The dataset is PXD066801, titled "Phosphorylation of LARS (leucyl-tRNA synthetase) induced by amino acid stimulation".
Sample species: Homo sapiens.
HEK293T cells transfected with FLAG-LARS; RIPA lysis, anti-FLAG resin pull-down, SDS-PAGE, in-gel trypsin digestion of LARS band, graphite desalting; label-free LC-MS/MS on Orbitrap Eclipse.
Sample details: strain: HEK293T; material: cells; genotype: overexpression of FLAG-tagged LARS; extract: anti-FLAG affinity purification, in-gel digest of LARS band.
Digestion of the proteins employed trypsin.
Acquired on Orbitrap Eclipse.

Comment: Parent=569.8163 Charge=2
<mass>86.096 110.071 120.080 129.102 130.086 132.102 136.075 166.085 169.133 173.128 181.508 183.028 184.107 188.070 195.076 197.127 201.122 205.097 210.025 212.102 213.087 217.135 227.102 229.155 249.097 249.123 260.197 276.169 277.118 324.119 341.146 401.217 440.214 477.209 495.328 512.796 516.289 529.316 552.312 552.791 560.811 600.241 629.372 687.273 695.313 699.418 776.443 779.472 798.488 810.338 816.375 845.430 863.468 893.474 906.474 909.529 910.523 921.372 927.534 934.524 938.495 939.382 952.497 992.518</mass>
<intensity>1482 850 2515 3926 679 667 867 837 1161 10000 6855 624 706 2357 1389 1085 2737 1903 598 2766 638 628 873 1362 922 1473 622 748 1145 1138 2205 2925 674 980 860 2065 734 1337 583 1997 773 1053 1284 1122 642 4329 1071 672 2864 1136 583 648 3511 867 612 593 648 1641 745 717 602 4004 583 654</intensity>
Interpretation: NPEVIPTAAAR - secure, 98%
Modifications: none
Chemical formula: C49H83N15O16
Error: +3.4 ppm
Matched intensity: 23%
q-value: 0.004
Protein: Sperm annulus positionning complex subunit Chibby3 (CBY3, A6NI87)
Position in protein: 205-215
Residues the ladder does not order: I5-A9, A10-R11
Peak annotations:
  699.42 y7
  798.49 y8
  212.10 b2
  341.15 b3
  512.80 y10++
  86.10 immonium L/I
  195.08 b2-NH3
  324.12 b3-NH3
  893.47 b9
  560.81 prec-H2O++
  927.53 y9
  184.11 a2
  440.21 b4
  909.53 y9-H2O